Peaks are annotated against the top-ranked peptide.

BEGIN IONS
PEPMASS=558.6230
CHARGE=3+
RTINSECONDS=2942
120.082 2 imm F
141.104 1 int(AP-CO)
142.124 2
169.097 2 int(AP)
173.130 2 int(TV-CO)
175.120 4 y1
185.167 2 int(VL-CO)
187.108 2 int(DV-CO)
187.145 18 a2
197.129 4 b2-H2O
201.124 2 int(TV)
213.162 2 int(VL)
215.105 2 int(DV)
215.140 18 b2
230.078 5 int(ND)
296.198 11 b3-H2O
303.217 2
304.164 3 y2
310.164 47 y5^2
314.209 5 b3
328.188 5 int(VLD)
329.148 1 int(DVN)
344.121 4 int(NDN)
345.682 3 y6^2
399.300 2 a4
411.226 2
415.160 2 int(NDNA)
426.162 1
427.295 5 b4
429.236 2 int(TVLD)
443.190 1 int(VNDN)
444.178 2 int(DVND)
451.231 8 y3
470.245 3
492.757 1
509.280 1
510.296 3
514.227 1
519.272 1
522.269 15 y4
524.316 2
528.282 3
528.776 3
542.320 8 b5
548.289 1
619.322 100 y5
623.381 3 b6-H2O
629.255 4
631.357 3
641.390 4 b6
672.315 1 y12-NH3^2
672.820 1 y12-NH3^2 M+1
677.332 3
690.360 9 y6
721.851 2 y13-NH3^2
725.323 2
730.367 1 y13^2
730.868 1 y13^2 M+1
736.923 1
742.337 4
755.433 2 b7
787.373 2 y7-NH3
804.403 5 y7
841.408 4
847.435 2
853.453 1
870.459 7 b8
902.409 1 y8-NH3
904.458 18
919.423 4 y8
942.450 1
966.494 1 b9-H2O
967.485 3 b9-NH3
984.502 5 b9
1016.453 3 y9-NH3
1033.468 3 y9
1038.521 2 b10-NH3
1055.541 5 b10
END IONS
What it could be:
  ITVLDVNDNAPAFER: 0.99
Mods: none; Molecular formula: C73H116N20O25; Intensity explained: 84%; Cleavages seen: 13 of 14; Neutral mass: 1672.847 Da; Stretches of unproven order: I1-T2

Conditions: This sample is of Homo sapiens origin. The enzyme used for digestion was trypsin. Note that fragmentation was by HCD.